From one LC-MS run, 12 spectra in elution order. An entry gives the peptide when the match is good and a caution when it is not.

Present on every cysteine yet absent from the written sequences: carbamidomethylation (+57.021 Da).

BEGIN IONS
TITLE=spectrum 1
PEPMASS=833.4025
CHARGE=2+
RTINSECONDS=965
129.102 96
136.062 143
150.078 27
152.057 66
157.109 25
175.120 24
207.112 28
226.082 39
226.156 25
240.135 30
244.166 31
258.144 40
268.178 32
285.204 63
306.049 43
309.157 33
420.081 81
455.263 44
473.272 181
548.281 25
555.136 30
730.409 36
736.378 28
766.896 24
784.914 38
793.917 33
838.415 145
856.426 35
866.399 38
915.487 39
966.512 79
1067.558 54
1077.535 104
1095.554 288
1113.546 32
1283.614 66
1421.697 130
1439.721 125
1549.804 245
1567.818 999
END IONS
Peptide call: RKPSNAS[+79.9663]DKEPTQK
Assignment confidence: low
Not ruled out: RKPS[+79.9663]NASDKEPTQK [very low]
Assigned peaks for the leading candidate: y4 473.272; y6 730.409; b2 285.204; y1-H2O 129.102; y2-NH3 258.144; y4-H2O 455.263; y12-H3PO4 1283.614; b2-NH3 268.178; b8-H3PO4 838.415; b9-H3PO4 966.512; b10-H3PO4 1095.554; b10-H3PO4²⁺ 548.281; b13-H3PO4 1421.697

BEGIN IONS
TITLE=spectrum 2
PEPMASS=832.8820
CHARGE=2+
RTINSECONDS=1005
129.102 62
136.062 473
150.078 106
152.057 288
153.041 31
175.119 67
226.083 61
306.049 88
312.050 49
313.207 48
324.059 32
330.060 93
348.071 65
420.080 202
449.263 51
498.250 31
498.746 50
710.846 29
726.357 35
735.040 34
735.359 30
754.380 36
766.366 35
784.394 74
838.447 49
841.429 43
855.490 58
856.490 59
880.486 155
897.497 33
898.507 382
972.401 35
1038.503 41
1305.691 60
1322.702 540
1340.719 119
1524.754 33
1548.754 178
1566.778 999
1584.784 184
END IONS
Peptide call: [+42.0106]-SDKRQS[+79.9663]SHVQSQR
Assignment confidence: moderate
Assigned peaks: y1 175.119; y7 841.429; y11²⁺ 710.846; y9-H3PO4 1038.503; y11-H3PO4 1322.702; b6-H3PO4 726.357

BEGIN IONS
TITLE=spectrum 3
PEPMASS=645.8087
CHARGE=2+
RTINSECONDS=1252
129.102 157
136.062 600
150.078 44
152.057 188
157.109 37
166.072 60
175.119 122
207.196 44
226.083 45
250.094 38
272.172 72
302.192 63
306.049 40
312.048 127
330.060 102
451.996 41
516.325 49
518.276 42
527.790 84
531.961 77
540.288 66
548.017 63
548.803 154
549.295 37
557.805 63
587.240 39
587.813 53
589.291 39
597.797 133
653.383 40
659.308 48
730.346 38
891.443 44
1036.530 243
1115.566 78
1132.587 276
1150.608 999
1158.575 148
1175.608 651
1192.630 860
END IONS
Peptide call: RAGS[+79.9663]QERGPPR
Assignment confidence: high
Modifications: phosphorylation on S4
Molecular formula: C48H84N21O19P
Error: +3.0 ppm
Backbone bonds with an ion: 2 of 10
Assigned peaks: y1 175.119; y2 272.172; y1-H2O 157.109; y10-H3PO4 1036.530

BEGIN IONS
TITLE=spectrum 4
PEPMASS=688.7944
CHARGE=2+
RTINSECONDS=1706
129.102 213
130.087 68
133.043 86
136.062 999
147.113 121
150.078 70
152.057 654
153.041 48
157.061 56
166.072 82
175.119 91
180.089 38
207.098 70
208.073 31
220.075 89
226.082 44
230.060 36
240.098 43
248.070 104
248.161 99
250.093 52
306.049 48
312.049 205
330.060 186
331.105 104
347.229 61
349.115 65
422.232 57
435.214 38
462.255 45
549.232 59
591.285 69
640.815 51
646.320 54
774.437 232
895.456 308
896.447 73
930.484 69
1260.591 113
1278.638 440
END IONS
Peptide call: CSTSS[+79.9663]PSKDVTK
Assignment confidence: high
Not ruled out: CSTS[+79.9663]SPSKDVTK [very low]
Modifications: phosphorylation on S5
Molecular formula: C51H90N15O25PS
Error: +3.8 ppm
Backbone bonds with an ion: 7 of 11
Assigned peaks for the leading candidate: y1 147.113; y2 248.161; y3 347.229; y4 462.255; y7 774.437; b2 248.070; b3 349.115; y1-H2O 129.102; y1-NH3 130.087; y8-H3PO4²⁺ 422.232; y9-H3PO4 930.484; b2-H2O 230.060; b3-H2O 331.105; a1 133.043; a2 220.075

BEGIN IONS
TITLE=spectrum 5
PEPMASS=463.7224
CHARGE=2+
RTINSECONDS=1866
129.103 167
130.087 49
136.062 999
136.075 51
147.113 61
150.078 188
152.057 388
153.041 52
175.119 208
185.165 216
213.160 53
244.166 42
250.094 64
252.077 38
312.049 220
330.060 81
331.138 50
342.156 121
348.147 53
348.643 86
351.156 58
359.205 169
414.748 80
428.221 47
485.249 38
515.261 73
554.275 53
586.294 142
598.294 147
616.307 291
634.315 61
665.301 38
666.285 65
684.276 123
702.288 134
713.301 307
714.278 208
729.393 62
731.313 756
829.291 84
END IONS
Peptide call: VLTSS[+79.9663]PSR
Assignment confidence: high
Not ruled out: VLTS[+79.9663]SPSR [very low]
Modifications: phosphorylation on S5
Molecular formula: C35H64N11O16P
Error: +3.5 ppm
Backbone bonds with an ion: 3 of 7
Assigned peaks for the leading candidate: y1 175.119; y3 359.205; y6 714.278; b2 213.160; y4-H3PO4 428.221; y5-H3PO4 515.261; y6-H3PO4 616.307; y6-H2O²⁺ 348.643; y7-H3PO4 729.393; a2 185.165

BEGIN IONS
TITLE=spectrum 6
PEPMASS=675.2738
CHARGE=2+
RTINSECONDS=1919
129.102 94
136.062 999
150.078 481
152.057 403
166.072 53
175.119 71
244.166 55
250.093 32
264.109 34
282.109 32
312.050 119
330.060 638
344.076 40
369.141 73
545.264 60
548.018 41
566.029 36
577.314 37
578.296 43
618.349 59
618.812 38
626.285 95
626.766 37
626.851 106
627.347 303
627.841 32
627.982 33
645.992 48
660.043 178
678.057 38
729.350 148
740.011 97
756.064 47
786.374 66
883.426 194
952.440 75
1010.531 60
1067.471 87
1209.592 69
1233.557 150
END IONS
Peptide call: SPDS[+79.9663]PGPSPSADR
Assignment confidence: moderate
Not ruled out: S[+79.9663]PDSPGPSPSADR [very low]
Assigned peaks for the leading candidate: y1 175.119; y5 545.264; y7 729.350; y8 786.374; y9 883.426; y10-H3PO4 952.440; y11-H3PO4 1067.471; b3-H2O 282.109; b4-H3PO4 369.141; precursor-H3PO4²⁺ 626.285

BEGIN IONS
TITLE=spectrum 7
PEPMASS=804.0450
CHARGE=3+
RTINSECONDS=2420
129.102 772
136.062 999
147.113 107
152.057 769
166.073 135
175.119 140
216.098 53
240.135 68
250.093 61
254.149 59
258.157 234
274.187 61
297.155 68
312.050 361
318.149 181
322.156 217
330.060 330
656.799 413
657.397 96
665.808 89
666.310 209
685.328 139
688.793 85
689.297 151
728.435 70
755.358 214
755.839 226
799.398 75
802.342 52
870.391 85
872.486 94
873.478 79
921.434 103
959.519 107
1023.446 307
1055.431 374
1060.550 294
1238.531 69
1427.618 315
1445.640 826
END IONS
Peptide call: SEKPAQSASS[+79.9663]PEATSGSAGPVEKK
Assignment confidence: moderate
Not ruled out: SEKPAQSAS[+79.9663]SPEATSGSAGPVEKK [very low]; S[+79.9663]EKPAQSASSPEATSGSAGPVEKK [very low]
Assigned peaks for the leading candidate: y1 147.113; y6 657.397; y7 728.435; y9 872.486; y10 959.519; y11 1060.550; b8 799.398; y1-H2O 129.102

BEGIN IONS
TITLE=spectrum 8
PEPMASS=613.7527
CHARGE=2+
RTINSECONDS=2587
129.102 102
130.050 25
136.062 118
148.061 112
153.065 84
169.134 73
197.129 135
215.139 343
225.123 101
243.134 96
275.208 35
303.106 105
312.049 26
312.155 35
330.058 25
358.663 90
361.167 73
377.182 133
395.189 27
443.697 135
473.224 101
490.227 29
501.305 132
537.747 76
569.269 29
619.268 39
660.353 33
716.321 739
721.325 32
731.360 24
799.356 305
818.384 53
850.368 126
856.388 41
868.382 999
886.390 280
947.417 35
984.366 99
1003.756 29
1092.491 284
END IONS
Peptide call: ELST[+79.9663]PERGEE
Assignment confidence: high
Modifications: phosphorylation on T4
Molecular formula: C46H76N13O24P
Error: +3.6 ppm
Backbone bonds with an ion: 5 of 9
Assigned peaks: y1 148.061; y4 490.227; y5 619.268; y6 716.321; y6²⁺ 358.663; y8 984.366; b2 243.134; y1-H2O 130.050; y7-H3PO4 799.356; y8-H3PO4 886.390; y8-H3PO4²⁺ 443.697; b2-H2O 225.123; b3-H2O 312.155; a2 215.139; int. PERGE 569.269

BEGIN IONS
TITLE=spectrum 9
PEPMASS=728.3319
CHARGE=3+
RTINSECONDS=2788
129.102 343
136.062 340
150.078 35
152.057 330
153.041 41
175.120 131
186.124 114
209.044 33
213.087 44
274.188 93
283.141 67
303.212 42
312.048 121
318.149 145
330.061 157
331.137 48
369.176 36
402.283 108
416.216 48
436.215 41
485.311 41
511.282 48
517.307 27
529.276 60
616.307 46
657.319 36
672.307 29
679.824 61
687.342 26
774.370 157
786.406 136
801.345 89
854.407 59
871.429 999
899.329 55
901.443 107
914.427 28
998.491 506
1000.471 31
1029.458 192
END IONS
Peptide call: SRSGS[+79.9663]SQELDGKPSASPQER
Assignment confidence: very low
Not ruled out: S[+79.9663]RSGSSQELDGKPSASPQER [very low]; SRSGSS[+79.9663]QELDGKPSASPQER [very low]; SRS[+79.9663]GSSQELDGKPSASPQER [very low]
Assigned peaks for the leading candidate: y1 175.120; y4 529.276; y5 616.307; y6 687.342; y7 774.370; y8 871.429; y8²⁺ 436.215; b8 899.329; y8-NH3 854.407; b7-H3PO4 672.307; b8-H3PO4 801.345; b9-H3PO4 914.427; b10-H3PO4 1029.458

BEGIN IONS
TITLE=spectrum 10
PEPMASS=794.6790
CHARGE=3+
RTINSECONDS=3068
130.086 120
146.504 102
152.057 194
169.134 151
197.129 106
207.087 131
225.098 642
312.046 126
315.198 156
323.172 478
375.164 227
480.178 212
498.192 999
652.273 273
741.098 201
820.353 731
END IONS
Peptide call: HSASDPGPAPVVNSSSRSS[+79.9663]S[+79.9663]PAK
Assignment confidence: very low
Not ruled out: HSASDPGPAPVVNSSSRS[+79.9663]SS[+79.9663]PAK [very low]; HSASDPGPAPVVNSS[+79.9663]SRSSS[+79.9663]PAK [very low]; HSASDPGPAPVVNSSS[+79.9663]RSSS[+79.9663]PAK [very low]
Assigned peaks for the leading candidate: y3 315.198; b2 225.098; b5 498.192; b7 652.273; b8²⁺ 375.164; b9 820.353; y1-NH3 130.086; b2-H2O 207.087; b5-H2O 480.178; int. PV-CO 169.134; int. PV 197.129; int. PGPA 323.172

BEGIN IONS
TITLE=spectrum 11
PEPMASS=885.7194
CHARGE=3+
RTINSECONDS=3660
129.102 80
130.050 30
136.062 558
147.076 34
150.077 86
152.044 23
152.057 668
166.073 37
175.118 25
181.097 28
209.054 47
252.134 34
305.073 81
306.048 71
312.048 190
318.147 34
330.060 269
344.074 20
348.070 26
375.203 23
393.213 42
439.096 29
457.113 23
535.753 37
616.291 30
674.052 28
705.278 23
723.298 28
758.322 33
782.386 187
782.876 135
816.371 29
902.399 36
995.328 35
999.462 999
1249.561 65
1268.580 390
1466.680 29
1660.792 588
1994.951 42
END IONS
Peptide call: SSPDS[+79.9663]PENTPPPTPTAPSSGSQHSGR
Assignment confidence: low
Not ruled out: SS[+79.9663]PDSPENTPPPTPTAPSSGSQHSGR [very low]; S[+79.9663]SPDSPENTPPPTPTAPSSGSQHSGR [very low]
Assigned peaks for the leading candidate: y1 175.118; y9 902.399; y10 999.462; y11²⁺ 535.753; y13 1268.580; y15 1466.680; y16²⁺ 782.386; y17 1660.792; b9 995.328; a2 147.076; int. TPPP 393.213

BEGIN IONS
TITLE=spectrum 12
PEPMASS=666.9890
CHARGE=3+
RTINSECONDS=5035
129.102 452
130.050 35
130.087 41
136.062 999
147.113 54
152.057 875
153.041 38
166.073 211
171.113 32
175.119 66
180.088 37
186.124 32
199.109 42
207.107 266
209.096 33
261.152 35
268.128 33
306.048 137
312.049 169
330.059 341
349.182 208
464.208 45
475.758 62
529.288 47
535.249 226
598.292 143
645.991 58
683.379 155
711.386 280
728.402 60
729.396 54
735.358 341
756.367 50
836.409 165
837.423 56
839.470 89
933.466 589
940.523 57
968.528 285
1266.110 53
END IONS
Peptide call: LSRGDS[+79.9663]LKEPTSIADSSR
Assignment confidence: moderate
Not ruled out: LS[+79.9663]RGDSLKEPTSIADSSR [very low]
Assigned peaks for the leading candidate: y1 175.119; y3 349.182; y4 464.208; y5 535.249; y5²⁺ 268.128; y7 735.358; y8 836.409; y9 933.466; b6-H3PO4 598.292; b7-H3PO4 711.386; b8-H3PO4 839.470; b9-H3PO4 968.528

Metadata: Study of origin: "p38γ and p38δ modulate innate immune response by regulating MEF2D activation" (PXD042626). The biological source of the sample is Mus musculus. The sample was digested using trypsin. Instrument | Q Exactive HF.